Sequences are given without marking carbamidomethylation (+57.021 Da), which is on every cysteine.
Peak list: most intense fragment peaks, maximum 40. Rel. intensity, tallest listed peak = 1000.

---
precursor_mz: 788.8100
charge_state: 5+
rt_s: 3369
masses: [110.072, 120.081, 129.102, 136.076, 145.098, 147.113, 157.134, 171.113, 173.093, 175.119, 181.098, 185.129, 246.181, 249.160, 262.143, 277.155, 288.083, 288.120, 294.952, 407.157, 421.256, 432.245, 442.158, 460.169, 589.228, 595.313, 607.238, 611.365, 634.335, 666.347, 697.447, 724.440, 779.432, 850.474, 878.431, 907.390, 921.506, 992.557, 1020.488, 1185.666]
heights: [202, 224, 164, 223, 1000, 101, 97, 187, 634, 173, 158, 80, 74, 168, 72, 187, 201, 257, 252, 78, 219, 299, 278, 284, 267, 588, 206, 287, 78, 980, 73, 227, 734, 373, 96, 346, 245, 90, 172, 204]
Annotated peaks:
| m/z | ion |
|---|---|
| 147.113 | y1 +K |
| 262.143 | y2 +D |
| 432.245 | y4 +GL |
| 595.313 | y5 +Y |
| 666.347 | y6 +A |
| 779.432 | y7 +L |
| 850.474 | y8 +A |
| 921.506 | y9 +A |
| 992.557 | y10 +A |
| 129.102 | y1-H2O |
| 136.076 | immonium Y |
Top hit: (ac)-NDSQRQATKDAGQISGLNVLRVINEPTAAALAYGLDK, probability 90%
Modified residues: acetylation on the N-terminus; Molecular formula: C168H279N51O58; Theoretical neutral mass: 3939.0450 Da; Explained intensity: 37%; Bond coverage: 9 of 36; Source protein: Stress-70 protein, mitochondrial (HSPA9, P38646); Residues: 198-234; Measured neutral mass: 3939.014 Da; Residues the ladder does not order: N1-T27, G34-L35

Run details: In terms of species, the sample is from Homo sapiens. The data were collected using HCD fragmentation.